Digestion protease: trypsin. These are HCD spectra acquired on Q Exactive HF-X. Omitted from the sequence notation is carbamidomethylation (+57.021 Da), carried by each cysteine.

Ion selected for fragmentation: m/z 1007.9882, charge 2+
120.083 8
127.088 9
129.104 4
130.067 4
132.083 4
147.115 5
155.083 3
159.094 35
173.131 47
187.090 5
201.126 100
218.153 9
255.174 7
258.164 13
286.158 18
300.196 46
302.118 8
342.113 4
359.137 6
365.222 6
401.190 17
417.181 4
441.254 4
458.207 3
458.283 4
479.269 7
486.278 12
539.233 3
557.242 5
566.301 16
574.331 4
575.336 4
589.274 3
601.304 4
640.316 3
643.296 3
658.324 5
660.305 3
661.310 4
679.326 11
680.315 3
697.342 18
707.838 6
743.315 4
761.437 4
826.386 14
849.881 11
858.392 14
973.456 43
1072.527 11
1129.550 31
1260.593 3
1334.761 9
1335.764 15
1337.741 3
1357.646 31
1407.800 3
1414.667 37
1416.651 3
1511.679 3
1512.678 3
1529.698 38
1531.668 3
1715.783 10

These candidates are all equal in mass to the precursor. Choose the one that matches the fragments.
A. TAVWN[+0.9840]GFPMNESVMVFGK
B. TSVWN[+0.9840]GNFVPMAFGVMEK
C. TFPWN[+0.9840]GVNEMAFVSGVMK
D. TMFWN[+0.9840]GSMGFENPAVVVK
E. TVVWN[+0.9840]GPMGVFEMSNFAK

(E)
Count of matched b and y ions: 1 for A, 1 for B, 1 for C, 1 for D and 23 for E.

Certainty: 0.99
Fragment assignments: 120.083 Imm-F | 127.088 internal GP-CO | 129.104 y1-H2O | 147.115 y1 | 155.083 internal GP | 159.094 Imm-W | 173.131 a2 | 201.126 b2 | 218.153 y2 | 258.164 internal VW-CO | 286.158 internal VW | 300.196 b3 | 302.118 internal WN[+0.9840] | 359.137 internal WN[+0.9840]G | 365.222 y3 | 401.190 internal VWN[+0.9840] | 458.207 internal VWN[+0.9840]G | 458.283 a4 | 479.269 y4 | 486.278 b4 | 566.301 y5 | 601.304 b5 | 640.316 b6-H2O | 658.324 b6 | 661.310 internal PMGVFE | 679.326 y12(2+) | 680.315 y6-NH3 | 697.342 y6 | 707.838 y13(2+) | 826.386 y7 | 849.881 y15-NH3(2+) | 858.392 y15(2+) | 973.456 y8 | 1072.527 y9 | 1129.550 y10 | 1260.593 y11 | 1357.646 y12 | 1414.667 y13 | 1511.679 y14-H2O | 1512.678 y14-NH3 | 1529.698 y14 | 1715.783 y15